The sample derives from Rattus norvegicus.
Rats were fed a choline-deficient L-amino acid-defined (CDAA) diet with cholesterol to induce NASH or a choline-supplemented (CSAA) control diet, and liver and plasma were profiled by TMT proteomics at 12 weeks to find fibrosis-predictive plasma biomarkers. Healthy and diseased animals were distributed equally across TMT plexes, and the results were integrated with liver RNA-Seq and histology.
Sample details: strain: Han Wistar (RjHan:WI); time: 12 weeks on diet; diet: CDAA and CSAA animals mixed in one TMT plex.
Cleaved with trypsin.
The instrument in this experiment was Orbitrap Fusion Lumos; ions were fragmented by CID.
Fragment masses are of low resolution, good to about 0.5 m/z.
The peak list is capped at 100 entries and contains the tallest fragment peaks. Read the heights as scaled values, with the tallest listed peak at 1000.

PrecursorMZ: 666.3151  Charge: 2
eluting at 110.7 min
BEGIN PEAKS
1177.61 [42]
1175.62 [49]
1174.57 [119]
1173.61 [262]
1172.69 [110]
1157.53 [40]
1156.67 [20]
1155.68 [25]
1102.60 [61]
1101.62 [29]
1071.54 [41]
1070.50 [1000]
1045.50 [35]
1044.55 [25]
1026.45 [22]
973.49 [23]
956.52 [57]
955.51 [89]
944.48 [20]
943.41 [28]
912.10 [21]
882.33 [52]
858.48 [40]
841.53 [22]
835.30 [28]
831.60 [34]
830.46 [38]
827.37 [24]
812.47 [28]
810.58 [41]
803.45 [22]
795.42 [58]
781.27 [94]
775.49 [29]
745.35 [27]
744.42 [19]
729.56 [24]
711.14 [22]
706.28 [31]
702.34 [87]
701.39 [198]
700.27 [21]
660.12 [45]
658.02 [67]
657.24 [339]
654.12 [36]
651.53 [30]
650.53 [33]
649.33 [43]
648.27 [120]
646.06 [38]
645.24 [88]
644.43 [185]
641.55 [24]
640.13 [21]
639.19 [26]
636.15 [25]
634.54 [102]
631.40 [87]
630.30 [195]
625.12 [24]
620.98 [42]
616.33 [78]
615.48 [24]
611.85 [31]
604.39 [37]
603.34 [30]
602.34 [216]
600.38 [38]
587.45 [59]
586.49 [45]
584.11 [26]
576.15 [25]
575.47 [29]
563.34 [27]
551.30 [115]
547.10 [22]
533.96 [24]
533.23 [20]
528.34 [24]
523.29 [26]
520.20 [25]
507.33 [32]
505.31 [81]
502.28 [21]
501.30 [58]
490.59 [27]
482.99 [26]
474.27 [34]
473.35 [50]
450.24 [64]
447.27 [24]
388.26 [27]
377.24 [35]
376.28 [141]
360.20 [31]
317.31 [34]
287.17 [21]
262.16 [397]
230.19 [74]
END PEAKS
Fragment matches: y2 (262.16); y6 (781.27); y7 (882.33); y8 (1045.50); b1 (287.17); b2 (450.24); b3 (551.30); b4 (648.27); b5 (795.42); b6 (955.51); b7 (1070.50); b8 (1157.53); y4-NH3 (520.20); b3-H2O (533.23); b4-H2O (630.30); p-H2O²⁺ (657.24); b4-H2O iso1 (631.40); b4 iso1 (649.33); b6 iso1 (956.52); b7 iso1 (1071.54)
Putative peptide: (tmt)-GYTPFC(cam)DSR (99%)
Monoisotopic mass: 1330.6179 Da; Precursor error: -1.7 ppm; Bonds covered: 8 of 8; Neutral mass: 1330.616 Da; Order not shown by the fragments: none